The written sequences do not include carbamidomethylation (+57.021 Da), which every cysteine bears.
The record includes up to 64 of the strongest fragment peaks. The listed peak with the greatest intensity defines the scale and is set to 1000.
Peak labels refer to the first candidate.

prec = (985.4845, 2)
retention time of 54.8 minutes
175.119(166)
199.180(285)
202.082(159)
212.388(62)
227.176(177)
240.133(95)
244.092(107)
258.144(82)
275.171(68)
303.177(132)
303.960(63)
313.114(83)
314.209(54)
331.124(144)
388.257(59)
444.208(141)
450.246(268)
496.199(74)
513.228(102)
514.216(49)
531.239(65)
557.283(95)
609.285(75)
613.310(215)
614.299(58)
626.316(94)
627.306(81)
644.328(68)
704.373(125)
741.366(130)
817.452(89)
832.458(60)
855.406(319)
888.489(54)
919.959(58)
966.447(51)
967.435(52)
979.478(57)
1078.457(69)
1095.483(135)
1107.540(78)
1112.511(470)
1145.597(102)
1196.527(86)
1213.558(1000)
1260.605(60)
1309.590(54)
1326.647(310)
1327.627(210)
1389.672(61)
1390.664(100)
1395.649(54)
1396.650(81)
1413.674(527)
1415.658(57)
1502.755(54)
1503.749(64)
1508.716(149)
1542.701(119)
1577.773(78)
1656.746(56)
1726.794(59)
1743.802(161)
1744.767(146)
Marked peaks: 175.119 y1 +R, 303.177 y2 +Q, 450.246 y3 +F, 613.310 y4 +Y, 741.366 y5 +Q, 855.406 y6 +N, 1112.511 y8 +QE, 1213.558 y9 +T, 1326.647 y10 +L, 1413.674 y11 +S, 1542.701 y12 +E, 1656.746 y13 +N, 1743.802 y14 +S, 227.176 b2 +IL, 314.209 b3 +S, 644.328 b6 +NES, 966.447 y7-H2O, 967.435 y7-NH3, 1095.483 y8-NH3, 1196.527 y9-NH3, 1395.649 y11-H2O, 1396.650 y11-NH3, 626.316 b6-H2O, 627.306 b6-NH3, 199.180 a2, 202.082 internal SN, 244.092 internal NE, 313.114 internal SNE-H2O, 331.124 internal SNE, 444.208 internal LSNE
Putative peptide: ILSNESLTQENQYFQR [near certain]
Modifications: none
Chemical formula: C85H132N24O30
Calculated monoisotopic mass: 1968.9541 Da
Backbone bonds with an ion: 13 of 15
From protein: Protein-arginine deiminase type-2 (Padi2, Q08642)
Neutral mass: 1968.954 Da
Order taken from the database: Q9-E10

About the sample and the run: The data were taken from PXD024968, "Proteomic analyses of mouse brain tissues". Species sampled: Mus musculus. Enzyme: trypsin. Spectra were acquired by HCD fragmentation; the instrument was Q Exactive HF.